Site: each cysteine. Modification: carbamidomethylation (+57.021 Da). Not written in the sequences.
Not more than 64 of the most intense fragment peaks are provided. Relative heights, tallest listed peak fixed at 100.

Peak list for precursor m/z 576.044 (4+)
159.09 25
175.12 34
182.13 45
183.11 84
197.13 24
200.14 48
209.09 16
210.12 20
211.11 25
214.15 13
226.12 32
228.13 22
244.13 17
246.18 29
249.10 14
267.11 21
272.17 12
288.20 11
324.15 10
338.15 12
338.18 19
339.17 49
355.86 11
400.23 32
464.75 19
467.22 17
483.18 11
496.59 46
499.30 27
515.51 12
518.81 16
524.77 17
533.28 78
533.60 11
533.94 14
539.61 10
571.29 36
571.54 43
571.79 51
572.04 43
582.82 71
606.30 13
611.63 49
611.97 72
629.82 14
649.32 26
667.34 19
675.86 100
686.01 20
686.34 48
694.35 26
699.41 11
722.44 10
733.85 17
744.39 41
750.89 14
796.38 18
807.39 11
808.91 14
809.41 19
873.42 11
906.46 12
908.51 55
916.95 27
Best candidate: QVQLSEEHWVHESGRPVQR - 99%
Monoisotopic mass: 2300.1410 Da | Matched intensity: 66% | Bond coverage: 13 of 18 | Measured neutral mass: 2300.147 Da
Assignments: 175.12 y1 +R, 499.30 y4 +PVQ, 400.23 y7^2 +SGR, 464.75 y8^2 +E, 533.28 y9^2 +H, 355.86 y9^3, 582.82 y10^2 +V, 675.86 y11^2 +W, 744.39 y12^2 +H, 496.59 y12^3, 808.91 y13^2 +E, 539.61 y13^3, 873.42 y14^2 +E, 916.95 y15^2 +S, 611.63 y15^3, 649.32 y16^3 +L, 228.13 b2 +QV, 524.77 y9-NH3^2, 210.12 b2-H2O, 211.11 b2-NH3, 338.18 b3-H2O, 339.17 b3-NH3, 667.34 b6-H2O, 796.38 b7-H2O, 467.22 b8-H2O^2, 200.14 a2, 571.54 prec-H2O^4, 571.79 prec-NH3^4, 197.13 int. PV, 249.10 int. EH-H2O, 267.11 int. EH, 324.15 int. HW, 483.18 int. SEEH, 159.09 imm W, 572.04 prec-NH3^4 M+1, 611.97 y15^3 M+1, 809.41 y13^2 M+1

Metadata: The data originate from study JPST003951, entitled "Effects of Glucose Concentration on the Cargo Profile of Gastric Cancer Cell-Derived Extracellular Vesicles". This sample is of Mus musculus origin. EVs isolated from conditioned media of GAN-KP cells; proteins analysed by LC-MS/MS on a Q Exactive and searched against SwissProt Mus musculus. Conditions of this sample: strain: GAN-KP gastric cancer cells; material: extracellular vesicles from conditioned medium. Digested with trypsin. Tandem mass spectra were obtained on Q Exactive.